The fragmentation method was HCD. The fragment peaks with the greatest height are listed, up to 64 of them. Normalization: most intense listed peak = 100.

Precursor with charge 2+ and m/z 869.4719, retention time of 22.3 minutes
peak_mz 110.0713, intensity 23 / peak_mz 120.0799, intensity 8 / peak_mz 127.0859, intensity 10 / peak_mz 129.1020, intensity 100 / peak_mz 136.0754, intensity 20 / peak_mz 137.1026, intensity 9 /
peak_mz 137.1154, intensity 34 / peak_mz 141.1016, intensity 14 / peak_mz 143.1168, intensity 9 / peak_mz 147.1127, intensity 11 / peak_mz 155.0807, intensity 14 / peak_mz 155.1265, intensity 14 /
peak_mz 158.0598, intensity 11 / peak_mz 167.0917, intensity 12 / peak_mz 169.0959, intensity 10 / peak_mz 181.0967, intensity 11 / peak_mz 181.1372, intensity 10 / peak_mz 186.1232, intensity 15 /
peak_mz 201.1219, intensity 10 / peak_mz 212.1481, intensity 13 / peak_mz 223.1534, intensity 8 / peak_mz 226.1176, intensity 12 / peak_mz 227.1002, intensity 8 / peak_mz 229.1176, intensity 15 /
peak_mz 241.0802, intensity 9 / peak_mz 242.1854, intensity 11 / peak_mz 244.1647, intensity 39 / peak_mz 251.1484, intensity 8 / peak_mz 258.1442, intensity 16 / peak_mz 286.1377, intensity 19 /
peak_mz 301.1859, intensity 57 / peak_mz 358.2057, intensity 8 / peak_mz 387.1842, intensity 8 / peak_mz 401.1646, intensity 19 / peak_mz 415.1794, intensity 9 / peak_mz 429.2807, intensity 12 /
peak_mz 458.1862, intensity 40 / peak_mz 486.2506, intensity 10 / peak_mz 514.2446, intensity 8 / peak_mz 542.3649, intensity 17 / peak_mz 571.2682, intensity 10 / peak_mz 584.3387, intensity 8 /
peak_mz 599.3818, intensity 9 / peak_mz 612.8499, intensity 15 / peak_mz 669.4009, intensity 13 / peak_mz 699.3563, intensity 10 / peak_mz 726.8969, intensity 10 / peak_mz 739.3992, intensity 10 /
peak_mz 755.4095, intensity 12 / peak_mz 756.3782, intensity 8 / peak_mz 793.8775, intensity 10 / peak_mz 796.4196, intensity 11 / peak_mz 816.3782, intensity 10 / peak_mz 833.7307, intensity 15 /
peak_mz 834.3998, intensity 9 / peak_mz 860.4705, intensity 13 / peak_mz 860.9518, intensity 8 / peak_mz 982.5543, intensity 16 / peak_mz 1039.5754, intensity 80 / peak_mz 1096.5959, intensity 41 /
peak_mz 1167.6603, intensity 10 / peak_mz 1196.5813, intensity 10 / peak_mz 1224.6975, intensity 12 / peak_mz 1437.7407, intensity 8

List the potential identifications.
1. [+43.0058]-LEGDLKGPEVDIKGPK [near certain]

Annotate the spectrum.
ion	m/z
GP-CO internal	127.0859
a1	129.1020
y1	147.1127
GP internal	155.0807
KG internal	186.1232
DL-CO internal	201.1219
PE internal	227.1002
DL internal	229.1176
LK internal	242.1854
y2	244.1647
a2	258.1442
b2	286.1377
y3	301.1859
EGDL internal	415.1794
y4	429.2807
b4	458.1862
y5	542.3649
b5	571.2682
y11^2	584.3387
b6	699.3563
y14^2	726.8969
b7	756.3782
b15^2	796.4196
precursor-H2O^2	860.4705
precursor-NH3^2	860.9518
y9	982.5543
y10	1039.5754
y11	1167.6603
b11	1196.5813
b13	1437.7407

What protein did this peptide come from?
Neuroblast differentiation-associated protein AHNAK (AHNAK, Q09666), residues 3568 to 3583.